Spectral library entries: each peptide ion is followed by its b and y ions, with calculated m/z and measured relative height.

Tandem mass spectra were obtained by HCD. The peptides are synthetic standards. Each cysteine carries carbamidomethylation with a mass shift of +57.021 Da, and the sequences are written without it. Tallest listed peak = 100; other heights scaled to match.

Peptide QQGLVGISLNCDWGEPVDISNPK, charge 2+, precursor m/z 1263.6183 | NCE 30
147.113/8 = y1
244.166/63 = y2
257.124/20 = b2
314.146/18 = b3
358.208/20 = y3
427.230/25 = b4
445.241/39 = y4
526.298/14 = b5
558.325/44 = y5
583.320/4 = b6
673.352/40 = y6
696.404/13 = b7
869.473/100 = y8
1055.537/36 = y10
1241.616/21 = y11
1356.643/4 = y12
1516.674/5 = y13
1630.717/5 = y14

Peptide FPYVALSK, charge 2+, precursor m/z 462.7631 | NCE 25
147.113/3 = y1
234.145/3 = y2
245.128/9 = b2
340.703/2 = y6 2+
347.229/1 = y3
389.229/100 = y7 2+
408.192/2 = b3
418.266/6 = y4
507.260/1 = b4
517.334/8 = y5
578.297/1 = b5
680.398/27 = y6
691.381/1 = b6
777.451/18 = y7

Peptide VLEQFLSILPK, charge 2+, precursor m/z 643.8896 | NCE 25
147.113/18 = y1
213.160/92 = b2
244.166/86 = y2
342.202/31 = b3
357.250/24 = y3
470.261/11 = b4
470.334/16 = y4
537.813/24 = y9 2+
557.366/40 = y5
594.355/14 = y10 2+
617.329/14 = b5
670.450/31 = y6
817.518/54 = y7
945.577/50 = y8
1074.619/100 = y9

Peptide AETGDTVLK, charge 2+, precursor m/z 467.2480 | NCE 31
147.113/20 = y1
201.087/52 = b2
260.197/28 = y2
302.135/3 = b3
359.265/7 = y3
367.208/2 = y7 2+
460.313/16 = y4
575.340/8 = y5
632.361/36 = y6
733.409/100 = y7
862.452/5 = y8

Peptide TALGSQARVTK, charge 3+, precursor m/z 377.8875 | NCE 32
147.113/48 = y1
173.092/72 = b2
248.160/19 = y2
343.198/21 = b4
423.743/88 = y8 2+
480.285/52 = y9 2+
574.367/52 = y5
702.426/33 = y6
789.458/32 = y7
846.479/100 = y8

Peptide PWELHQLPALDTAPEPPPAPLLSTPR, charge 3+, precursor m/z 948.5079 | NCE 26
175.119/1 = y1
272.172/1 = y2
284.139/1 = b2
373.219/1 = y3
392.240/1 = y7 2+
396.195/1 = b6 2+
413.182/1 = b3
452.737/1 = b7 2+
460.251/1 = y4
476.285/3 = y9 2+
501.264/1 = b8 2+
524.811/12 = y10 2+
526.266/1 = b4
536.782/3 = b9 2+
573.336/100 = y5
573.338/100 = y11 2+
593.324/2 = b10 2+
637.859/1 = y12 2+
650.838/5 = b11 2+
663.325/1 = b5
686.385/11 = y13 2+
701.362/7 = b12 2+
721.904/3 = y14 2+
736.880/6 = b13 2+
783.472/3 = y7
785.407/1 = b14 2+
791.383/3 = b6
849.928/3 = b15 2+
854.509/1 = y8
898.454/1 = b16 2+
904.468/10 = b7
951.562/5 = y9
970.528/1 = y19 2+
1001.520/1 = b8
1048.615/7 = y10
1072.557/2 = b9
1145.668/18 = y11
1185.641/2 = b10
1274.710/2 = y12
1300.668/2 = b11
1371.763/14 = y13
1401.716/1 = b12
1472.753/12 = b13
1698.849/6 = b15

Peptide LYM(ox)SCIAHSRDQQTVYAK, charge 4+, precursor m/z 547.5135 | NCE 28
147.113/13 = y1
218.150/6 = y2
277.155/10 = b2
381.213/4 = y3
424.190/2 = b3
506.267/3 = y13 3+
559.611/4 = y14 3+
569.924/2 = b14 3+
588.621/24 = y15 3+
598.307/12 = y10 2+
637.633/100 = y16 3+
666.836/19 = y11 2+
691.988/77 = y17 3+
702.355/18 = y12 2+
758.897/11 = y13 2+
838.912/10 = y14 2+
854.383/2 = b14 2+
855.374/2 = b7
882.428/25 = y15 2+
903.917/2 = b15 2+

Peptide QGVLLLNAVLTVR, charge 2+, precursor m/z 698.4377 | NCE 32
175.119/10 = y1
186.087/22 = b2
274.187/3 = y2
285.156/62 = b3
375.235/9 = y3
398.240/14 = b4
488.319/15 = y4
511.324/7 = b5
587.388/16 = y5
624.408/2 = b6
658.425/20 = y6
738.451/1 = b7
772.468/71 = y7
885.552/100 = y8
998.636/57 = y9
1111.720/55 = y10
1210.788/9 = y11
1267.810/4 = y12